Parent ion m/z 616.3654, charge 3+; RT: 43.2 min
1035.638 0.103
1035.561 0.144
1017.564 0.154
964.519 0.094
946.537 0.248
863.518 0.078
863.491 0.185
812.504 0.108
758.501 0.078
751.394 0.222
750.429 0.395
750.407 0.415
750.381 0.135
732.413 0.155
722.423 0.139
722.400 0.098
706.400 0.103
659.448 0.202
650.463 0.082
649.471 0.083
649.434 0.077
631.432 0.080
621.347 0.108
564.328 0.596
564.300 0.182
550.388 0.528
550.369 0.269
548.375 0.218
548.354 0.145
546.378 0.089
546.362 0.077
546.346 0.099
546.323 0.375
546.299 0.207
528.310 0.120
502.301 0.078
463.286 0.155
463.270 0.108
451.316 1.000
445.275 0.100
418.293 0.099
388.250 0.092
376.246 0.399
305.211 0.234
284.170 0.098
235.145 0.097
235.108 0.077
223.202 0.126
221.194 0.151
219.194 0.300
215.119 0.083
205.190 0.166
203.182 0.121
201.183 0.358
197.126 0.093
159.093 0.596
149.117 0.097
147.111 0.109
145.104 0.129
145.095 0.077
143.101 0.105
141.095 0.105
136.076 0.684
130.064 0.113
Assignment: [iTRAQ8plex]-ASTWLTAYVVK[iTRAQ8plex], very high
Modifications: an iTRAQ 8-plex tag on the N-terminus and an iTRAQ 8-plex tag on K11 | Monoisotopic mass: 1846.0814 Da | Error: -3.8 ppm | Intensity explained: 50% | Protein: Complement C3 (C3, A0ABI8ASK7) | Location: 1075-1085 | Measured neutral mass: 1846.074 Da | Residues whose order the peaks leave open: T6-A7, Y8-V9
Peak annotations: 136.076 is Y immonium; 159.093 is W immonium; 235.108 is internal-AY; 305.211 is tag ion; 376.246 is b1; 445.275 is b2-H2O; 451.316 is y1; 463.286 is b2; 546.323 is b3-H2O; 550.388 is y2; 564.328 is b3; 732.413 is b4-H2O; 750.407 is b4; 812.504 is y4; 863.491 is b5; 946.537 is b6-H2O; 1017.564 is b7-H2O; 1035.561 is b7

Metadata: Organism(s): Felis catus. The digest was prepared with trypsin. Analysis was carried out on TripleTOF 5600.